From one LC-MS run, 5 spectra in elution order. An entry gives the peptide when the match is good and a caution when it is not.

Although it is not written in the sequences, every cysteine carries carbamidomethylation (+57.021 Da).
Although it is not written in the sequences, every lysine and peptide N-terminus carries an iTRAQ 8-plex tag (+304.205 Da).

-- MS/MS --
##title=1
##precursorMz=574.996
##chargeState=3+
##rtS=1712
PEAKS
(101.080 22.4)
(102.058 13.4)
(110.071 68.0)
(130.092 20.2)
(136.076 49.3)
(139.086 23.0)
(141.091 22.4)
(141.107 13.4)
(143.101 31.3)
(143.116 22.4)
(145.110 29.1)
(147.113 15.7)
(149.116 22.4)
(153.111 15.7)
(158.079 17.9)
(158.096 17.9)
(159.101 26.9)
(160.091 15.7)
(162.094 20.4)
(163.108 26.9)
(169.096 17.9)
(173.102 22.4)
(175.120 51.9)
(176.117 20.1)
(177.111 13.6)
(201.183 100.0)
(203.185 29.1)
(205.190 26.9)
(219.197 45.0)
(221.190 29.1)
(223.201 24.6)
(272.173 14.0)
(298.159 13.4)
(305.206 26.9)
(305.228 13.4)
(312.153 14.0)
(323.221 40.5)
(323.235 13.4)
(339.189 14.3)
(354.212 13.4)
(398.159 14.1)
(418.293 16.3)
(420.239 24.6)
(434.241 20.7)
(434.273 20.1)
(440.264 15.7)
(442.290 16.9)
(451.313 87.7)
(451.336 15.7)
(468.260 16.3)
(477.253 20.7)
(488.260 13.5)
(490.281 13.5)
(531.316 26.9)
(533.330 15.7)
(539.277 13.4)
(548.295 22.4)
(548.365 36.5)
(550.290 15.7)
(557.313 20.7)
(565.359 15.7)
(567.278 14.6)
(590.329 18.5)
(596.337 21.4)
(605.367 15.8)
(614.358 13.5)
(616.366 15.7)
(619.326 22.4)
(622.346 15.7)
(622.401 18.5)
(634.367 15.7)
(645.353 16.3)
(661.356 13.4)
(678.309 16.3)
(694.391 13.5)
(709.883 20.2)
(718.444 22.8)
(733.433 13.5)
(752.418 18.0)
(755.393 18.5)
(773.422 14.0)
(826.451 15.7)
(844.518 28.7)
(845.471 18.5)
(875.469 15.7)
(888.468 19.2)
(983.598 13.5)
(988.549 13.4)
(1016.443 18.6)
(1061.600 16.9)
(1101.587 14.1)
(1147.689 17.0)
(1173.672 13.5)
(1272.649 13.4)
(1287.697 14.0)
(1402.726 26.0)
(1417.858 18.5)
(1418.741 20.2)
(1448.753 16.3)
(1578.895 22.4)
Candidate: no reliable match

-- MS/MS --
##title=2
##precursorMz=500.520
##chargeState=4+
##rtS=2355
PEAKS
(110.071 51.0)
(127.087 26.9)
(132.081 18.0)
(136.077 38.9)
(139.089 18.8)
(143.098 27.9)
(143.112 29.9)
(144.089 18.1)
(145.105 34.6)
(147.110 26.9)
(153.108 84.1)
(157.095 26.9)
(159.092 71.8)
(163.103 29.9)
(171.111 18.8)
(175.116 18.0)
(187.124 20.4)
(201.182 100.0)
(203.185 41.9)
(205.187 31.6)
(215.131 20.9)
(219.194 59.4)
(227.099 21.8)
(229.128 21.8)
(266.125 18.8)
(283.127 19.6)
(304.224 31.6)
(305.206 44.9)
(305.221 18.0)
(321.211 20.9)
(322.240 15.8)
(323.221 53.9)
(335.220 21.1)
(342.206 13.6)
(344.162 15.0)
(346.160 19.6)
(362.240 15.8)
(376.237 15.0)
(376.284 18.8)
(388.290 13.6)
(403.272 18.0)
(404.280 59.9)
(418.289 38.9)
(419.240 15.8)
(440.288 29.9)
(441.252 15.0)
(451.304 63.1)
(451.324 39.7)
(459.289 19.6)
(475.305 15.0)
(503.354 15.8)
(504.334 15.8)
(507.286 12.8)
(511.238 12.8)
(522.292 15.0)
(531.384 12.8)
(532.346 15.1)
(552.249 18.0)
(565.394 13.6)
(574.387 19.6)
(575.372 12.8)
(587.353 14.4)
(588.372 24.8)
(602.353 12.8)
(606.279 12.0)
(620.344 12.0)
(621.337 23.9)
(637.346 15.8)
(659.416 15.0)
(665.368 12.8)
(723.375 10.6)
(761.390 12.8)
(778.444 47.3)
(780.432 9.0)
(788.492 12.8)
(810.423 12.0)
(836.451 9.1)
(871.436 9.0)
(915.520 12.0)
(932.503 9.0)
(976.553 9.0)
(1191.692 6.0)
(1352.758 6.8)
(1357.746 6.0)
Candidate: no reliable match

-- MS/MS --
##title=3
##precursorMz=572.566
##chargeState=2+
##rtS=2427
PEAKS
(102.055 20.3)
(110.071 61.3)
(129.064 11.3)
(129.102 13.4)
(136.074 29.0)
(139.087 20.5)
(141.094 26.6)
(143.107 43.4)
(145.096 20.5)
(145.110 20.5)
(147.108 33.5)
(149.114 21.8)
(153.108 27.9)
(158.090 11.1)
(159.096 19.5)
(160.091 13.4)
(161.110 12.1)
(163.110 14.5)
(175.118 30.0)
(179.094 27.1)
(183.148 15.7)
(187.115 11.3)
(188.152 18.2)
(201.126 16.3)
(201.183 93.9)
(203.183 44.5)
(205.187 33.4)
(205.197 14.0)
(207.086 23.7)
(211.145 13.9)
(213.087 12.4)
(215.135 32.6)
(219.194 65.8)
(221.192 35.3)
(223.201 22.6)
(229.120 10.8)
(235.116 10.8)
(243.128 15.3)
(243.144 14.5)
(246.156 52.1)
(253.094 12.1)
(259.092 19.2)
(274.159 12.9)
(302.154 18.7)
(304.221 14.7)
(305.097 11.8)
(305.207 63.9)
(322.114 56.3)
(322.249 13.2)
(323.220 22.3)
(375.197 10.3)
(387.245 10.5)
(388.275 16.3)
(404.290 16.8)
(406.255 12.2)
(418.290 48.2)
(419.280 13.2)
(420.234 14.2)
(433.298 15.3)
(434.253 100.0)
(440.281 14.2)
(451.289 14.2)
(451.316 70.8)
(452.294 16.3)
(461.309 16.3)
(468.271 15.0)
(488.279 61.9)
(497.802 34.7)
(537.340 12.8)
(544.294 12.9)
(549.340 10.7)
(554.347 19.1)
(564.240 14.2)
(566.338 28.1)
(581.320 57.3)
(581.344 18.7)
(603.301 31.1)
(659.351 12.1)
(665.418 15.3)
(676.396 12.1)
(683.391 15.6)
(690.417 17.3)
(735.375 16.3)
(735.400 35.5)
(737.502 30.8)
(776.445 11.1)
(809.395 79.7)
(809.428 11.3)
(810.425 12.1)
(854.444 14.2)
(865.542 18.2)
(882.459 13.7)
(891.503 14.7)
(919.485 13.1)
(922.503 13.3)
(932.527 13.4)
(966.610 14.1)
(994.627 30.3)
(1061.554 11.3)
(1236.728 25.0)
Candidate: no peptide assigned

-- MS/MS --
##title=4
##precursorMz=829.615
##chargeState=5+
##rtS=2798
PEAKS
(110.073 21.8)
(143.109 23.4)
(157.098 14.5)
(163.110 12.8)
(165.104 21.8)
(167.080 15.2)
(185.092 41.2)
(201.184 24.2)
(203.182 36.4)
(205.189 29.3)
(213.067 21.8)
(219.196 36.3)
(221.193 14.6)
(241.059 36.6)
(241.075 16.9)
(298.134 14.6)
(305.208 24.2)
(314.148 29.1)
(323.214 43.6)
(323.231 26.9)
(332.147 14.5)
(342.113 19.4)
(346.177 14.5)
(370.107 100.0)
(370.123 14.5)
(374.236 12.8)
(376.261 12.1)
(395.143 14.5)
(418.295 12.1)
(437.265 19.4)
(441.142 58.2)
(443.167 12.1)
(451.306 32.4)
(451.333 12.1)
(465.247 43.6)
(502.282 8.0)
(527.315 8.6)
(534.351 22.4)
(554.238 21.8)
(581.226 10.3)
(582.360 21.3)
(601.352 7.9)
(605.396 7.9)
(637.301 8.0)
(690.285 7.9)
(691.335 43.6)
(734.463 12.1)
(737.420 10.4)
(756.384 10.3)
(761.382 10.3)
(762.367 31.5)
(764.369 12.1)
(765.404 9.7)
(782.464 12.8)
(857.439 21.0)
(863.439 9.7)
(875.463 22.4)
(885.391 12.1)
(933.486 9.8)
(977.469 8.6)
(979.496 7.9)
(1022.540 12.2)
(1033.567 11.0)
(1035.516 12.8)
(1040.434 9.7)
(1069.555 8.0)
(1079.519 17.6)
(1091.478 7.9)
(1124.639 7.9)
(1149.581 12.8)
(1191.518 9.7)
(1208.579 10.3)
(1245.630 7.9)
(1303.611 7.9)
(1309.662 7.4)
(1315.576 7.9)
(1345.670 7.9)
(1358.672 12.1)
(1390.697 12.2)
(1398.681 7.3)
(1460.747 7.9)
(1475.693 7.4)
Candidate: no reliable match

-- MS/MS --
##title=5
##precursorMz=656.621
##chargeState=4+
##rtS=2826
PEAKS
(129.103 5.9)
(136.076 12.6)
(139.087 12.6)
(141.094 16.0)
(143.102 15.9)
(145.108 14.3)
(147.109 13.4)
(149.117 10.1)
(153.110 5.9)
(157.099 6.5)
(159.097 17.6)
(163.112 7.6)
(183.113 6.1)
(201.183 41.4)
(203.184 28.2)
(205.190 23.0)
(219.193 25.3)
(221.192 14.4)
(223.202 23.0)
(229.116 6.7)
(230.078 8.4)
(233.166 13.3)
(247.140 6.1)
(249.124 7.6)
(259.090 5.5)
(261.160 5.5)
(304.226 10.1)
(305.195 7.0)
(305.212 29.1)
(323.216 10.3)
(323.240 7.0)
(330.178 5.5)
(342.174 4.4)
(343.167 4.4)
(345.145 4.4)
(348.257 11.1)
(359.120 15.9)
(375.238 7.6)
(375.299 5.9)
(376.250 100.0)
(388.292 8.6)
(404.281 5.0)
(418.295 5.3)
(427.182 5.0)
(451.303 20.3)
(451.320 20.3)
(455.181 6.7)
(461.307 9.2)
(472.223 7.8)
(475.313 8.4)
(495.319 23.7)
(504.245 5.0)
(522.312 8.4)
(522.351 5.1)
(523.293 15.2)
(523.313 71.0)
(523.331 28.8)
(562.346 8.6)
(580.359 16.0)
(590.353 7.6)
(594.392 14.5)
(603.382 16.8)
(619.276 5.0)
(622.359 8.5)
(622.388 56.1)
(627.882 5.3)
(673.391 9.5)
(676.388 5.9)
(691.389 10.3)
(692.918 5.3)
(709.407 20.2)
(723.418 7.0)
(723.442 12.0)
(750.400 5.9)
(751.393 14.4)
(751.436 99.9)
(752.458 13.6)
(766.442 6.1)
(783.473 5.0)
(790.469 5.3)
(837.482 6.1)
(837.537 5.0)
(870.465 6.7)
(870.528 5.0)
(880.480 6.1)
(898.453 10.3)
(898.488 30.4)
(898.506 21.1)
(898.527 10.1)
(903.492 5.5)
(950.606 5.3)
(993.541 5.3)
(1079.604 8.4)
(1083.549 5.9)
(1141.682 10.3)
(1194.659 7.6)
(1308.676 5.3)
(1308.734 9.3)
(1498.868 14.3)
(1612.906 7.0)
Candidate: unknown

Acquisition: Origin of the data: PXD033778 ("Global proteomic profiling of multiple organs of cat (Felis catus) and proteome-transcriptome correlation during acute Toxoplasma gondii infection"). The analysed material came from Felis catus. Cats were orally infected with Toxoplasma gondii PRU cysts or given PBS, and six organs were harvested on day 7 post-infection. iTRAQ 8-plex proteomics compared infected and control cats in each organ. Sample details: time: 7 days post-infection. Proteins were digested with trypsin. Instrument: TripleTOF 5600.